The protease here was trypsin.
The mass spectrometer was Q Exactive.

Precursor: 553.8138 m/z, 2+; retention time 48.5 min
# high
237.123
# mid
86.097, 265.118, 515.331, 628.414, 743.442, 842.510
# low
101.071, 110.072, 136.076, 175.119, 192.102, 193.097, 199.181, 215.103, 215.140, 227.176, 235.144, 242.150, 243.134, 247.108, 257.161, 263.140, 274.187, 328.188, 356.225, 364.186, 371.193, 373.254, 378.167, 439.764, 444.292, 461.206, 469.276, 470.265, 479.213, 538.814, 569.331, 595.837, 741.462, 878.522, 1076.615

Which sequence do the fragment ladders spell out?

Neutral precursor mass: 1105.613 Da, from m/z 553.8138 at charge 2+.

Series: y; read from: C-terminus; start: water plus a proton (19.018):
y1 175.119: +156.101 = R
y2 274.187: +99.068 = V
y3 373.254: +99.067 = V
y4 444.292: +71.038 = A
y5 515.331: +71.039 = A
y6 628.414: +113.083 = L/I
y7 743.442: +115.028 = D
y8 842.510: +99.068 = V
Mass difference, last y ion to MH+: 264.11 = a gap consistent with T + Y

Start at 1.007 (a proton) and follow the b series from the N-terminus:
b2 265.118: +264.111 = a gap consistent with T + Y
b3 364.186: +99.068 = V
b4 479.213: +115.027 = D

Result: [264.111 Da]VDLAAVVR, incomplete where a mass is shown. Any L could be I.

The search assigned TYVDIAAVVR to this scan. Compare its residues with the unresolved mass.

TY accounts for the 264.111 gap (calc. 264.111).
The peptide's calculated mass is 1105.613 Da.

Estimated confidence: very high, 99%
Fragment ions: immonium L/I (86.10); immonium Y (136.08); y1 (175.12); int. VD (215.10); int. YV-CO (235.14); a2 (237.12); int. AAV (242.15); b2-H2O (247.11); y2-NH3 (257.16); int. YV (263.14); b2 (265.12); y2 (274.19); int. VDI (328.19); y3-NH3 (356.23); b3 (364.19); int. DIAA (371.19); y3 (373.25); int. YVD (378.17); y4 (444.29); b4-H2O (461.21); b4 (479.21); y5 (515.33); y6 (628.41); y7 (743.44); y8 (842.51)